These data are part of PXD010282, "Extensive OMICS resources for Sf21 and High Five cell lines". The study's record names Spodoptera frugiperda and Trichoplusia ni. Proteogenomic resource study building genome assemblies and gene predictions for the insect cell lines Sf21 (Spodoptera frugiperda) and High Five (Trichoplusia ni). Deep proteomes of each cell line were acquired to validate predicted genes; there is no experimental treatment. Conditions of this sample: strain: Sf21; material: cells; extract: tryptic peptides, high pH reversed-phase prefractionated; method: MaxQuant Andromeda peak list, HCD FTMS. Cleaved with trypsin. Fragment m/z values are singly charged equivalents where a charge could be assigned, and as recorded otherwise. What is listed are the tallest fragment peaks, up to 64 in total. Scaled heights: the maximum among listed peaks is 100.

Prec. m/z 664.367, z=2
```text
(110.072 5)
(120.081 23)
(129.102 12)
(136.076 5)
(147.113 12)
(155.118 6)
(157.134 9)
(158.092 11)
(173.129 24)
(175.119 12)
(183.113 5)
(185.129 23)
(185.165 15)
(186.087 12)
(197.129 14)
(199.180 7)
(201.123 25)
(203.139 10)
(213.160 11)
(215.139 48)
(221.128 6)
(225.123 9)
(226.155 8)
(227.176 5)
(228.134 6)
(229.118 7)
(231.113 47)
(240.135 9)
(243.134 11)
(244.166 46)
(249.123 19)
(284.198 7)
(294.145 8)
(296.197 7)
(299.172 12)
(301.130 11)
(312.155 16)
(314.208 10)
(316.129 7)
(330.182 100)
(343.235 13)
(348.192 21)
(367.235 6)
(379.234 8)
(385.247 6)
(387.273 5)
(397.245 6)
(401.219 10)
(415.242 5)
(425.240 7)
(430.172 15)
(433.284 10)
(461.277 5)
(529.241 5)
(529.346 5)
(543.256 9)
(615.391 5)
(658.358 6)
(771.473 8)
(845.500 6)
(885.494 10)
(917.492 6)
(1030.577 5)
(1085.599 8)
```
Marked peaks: y1 (147.113); y2 (244.166); y3 (343.235); y5 (658.358); y9 (1085.599); b2 (243.134); y1-H2O (129.102); y2-H2O (226.155); b2-H2O (225.123); b3-H2O (312.155); b4-H2O (425.240); a2 (215.139); LSI-H2O internal (296.197); LSI internal (314.208); NWE internal (430.172); NWEV internal (529.241); LNWE internal (543.256)
Proposed peptide: ELSILNWEVPK
Probability: 99%
Mods: none | Formula: C62H98N14O18 | Calculated mass: 1326.7184 Da | Intensity explained: 29% | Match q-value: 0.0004 | Measured neutral mass: 1326.719 Da